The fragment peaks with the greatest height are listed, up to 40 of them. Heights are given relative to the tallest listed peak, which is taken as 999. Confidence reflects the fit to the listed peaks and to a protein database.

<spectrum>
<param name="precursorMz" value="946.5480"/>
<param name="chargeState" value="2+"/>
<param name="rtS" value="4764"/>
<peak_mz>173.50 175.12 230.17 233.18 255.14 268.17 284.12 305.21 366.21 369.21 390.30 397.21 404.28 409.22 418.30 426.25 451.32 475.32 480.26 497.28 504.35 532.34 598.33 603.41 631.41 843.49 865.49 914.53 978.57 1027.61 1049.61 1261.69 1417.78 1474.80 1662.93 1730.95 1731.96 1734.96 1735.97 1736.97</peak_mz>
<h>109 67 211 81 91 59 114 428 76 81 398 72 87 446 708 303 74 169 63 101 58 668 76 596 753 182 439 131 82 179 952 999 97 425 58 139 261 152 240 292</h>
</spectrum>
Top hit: [TMTpro]-IGGVPDALPAVTAPGPR, probability 99%
Share of listed intensity explained: 83%
Cleavages seen: 11 of 16
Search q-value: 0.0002
Protein: RCG53787 (Pdcd2l, A6JA87)
Residues: 32-48
Neutral mass: 1891.081 Da
Stretches of unproven order: P5-D6, P9-V11, P14-P16
Fragment matches:
175.12  y1
426.25  y4
497.28  y5
598.33  y6
865.49  y9
978.57  y10
1049.61  y11
1261.69  y13
1417.78  y15
1474.80  y16
418.30  b1
475.32  b2
532.34  b3
631.41  b4
843.49  b6
914.53  b7
1027.61  b8
255.14  y2-NH3
409.22  y4-NH3
480.26  y5-NH3
390.30  a1
504.35  a3
603.41  a4
268.17  internal PAV
284.12  internal PDA
369.21  internal PAVT
397.21  internal PDAL
305.21  intact tag

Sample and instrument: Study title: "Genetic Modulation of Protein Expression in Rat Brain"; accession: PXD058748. Sample origin: Rattus norvegicus. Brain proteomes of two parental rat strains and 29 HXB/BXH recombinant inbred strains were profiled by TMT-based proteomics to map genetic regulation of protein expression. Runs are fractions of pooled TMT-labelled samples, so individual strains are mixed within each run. The sample: material: whole brain. Enzyme used for proteolysis: trypsin. These are HCD spectra acquired on Orbitrap Fusion.